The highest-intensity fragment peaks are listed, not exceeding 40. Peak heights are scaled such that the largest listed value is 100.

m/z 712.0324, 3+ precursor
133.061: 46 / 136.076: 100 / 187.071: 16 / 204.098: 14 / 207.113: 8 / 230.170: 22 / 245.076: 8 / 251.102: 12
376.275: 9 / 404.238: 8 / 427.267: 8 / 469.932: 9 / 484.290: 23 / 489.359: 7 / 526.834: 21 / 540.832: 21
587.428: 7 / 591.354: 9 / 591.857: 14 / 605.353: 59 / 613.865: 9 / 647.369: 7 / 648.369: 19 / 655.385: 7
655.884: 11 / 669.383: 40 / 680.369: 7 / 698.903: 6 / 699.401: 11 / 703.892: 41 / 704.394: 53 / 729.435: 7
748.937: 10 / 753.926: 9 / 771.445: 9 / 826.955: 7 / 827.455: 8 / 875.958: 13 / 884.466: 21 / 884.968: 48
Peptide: [TMT6plex]-K[TMT6plex]HENLEQSVEDYAN
Certainty: 99%
Modified residues: a TMT 6/10/11-plex tag on the N-terminus and a TMT 6/10/11-plex tag on K1 | Molecular formula: C86[13C]8H146N22[15N]2O32 | Calculated mass: 2133.0744 Da | Precursor mass error: +0.5 ppm | Bond coverage: 10 of 13 | Neutral mass: 2133.075 Da | Peptide ends: one end was not made by the enzyme
Identified fragments:
* 136.076 = imm. Y
* 605.353 = b6++
* 704.394 = b8-H2O++ isotope
* 133.061 = y1
* 703.892 = b8-H2O++
* 669.383 = b7++
* 484.290 = b4++
* 230.170 = tag ion
* 540.832 = b5++
* 884.466 = b11++
* 187.071 = y2-NH3
* 204.098 = y2
* 875.958 = b11-NH3++
* 753.926 = b9-NH3++
* 245.076 = internal ED
* 427.267 = b3++
* 827.455 = b10++ isotope
* 587.428 = b1
* 826.955 = b10++

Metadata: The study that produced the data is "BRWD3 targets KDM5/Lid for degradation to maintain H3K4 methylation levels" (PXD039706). The sample is from Drosophila melanogaster. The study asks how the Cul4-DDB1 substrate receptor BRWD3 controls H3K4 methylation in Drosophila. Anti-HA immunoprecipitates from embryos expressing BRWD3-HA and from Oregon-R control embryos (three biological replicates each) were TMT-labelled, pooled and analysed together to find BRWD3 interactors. Conditions of this sample: material: embryos; time: 18-24 h after egg laying; extract: anti-HA immunoprecipitation; mixed conditions: BRWD3-HA IP and Oregon-R control IP, 3 replicates each. Enzymatic digestion was performed using trypsin. Acquisition details: instrument Orbitrap Fusion, fragmentation HCD.